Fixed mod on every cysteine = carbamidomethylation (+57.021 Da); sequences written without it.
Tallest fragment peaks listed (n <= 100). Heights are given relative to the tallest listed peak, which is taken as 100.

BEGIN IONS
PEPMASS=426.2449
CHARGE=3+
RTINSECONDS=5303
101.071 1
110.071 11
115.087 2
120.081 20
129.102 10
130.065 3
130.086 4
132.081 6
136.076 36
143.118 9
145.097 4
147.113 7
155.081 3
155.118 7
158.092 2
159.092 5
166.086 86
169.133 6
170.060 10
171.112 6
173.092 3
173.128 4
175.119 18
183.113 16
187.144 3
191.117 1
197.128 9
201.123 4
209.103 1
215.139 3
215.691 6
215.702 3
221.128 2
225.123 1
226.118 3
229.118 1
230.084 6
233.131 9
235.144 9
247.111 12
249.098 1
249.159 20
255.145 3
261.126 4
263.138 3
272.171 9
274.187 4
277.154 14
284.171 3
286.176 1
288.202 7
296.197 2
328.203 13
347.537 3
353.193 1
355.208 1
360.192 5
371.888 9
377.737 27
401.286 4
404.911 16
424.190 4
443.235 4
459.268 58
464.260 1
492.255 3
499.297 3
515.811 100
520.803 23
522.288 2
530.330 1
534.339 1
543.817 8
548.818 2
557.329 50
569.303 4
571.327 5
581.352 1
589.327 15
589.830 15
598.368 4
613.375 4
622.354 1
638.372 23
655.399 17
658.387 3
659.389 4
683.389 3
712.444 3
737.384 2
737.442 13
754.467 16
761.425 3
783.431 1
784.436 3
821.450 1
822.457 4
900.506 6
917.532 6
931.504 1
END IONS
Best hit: VM(+15.99)LYVGGLRPR
ID confidence: near certain, 99%
Order not fixed by the main ion series: G6-R9
Annotated peaks:
imm Y 136.08
internal GL-CO 143.12
y1-NH3 158.09
internal GL 171.11
y1 175.12
b2-CH4SO 183.11
internal M(+15.99)L-CO 233.13
internal YV-CO 235.14
b2 247.11
internal LY-CO 249.16
y2-NH3 255.15
internal M(+15.99)L 261.13
internal YV 263.14
y2 272.17
internal LY 277.15
b3-CH4SO 296.20
y6++ 328.20
b3 360.19
y7++ 377.74
precursor-CH4SO+++ 404.91
internal M(+15.99)LY 424.19
y8++ 459.27
y9++ 515.81
y10-CH4SO++ 557.33
y5-NH3 581.35
y10++ 589.33
y10++ isotope 589.83
y6-NH3 638.37
y6 655.40
y7-NH3 737.44
y7 754.47
y8-NH3 900.51
y8 917.53

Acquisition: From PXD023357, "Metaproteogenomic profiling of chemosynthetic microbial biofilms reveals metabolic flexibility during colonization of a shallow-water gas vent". Sample details: organism: microbial mat metagenome (Epsilon- and Gammaproteobacteria); material: filamentous microbial biofilm; setting: shallow-water marine gas vent, about 3 m depth; extract: total protein, Laemmli buffer and urea, in-gel trypsin digest; method: label-free nanoLC-MS/MS, C18, Q Exactive HF, data-dependent acquisition. For digestion, trypsin was used.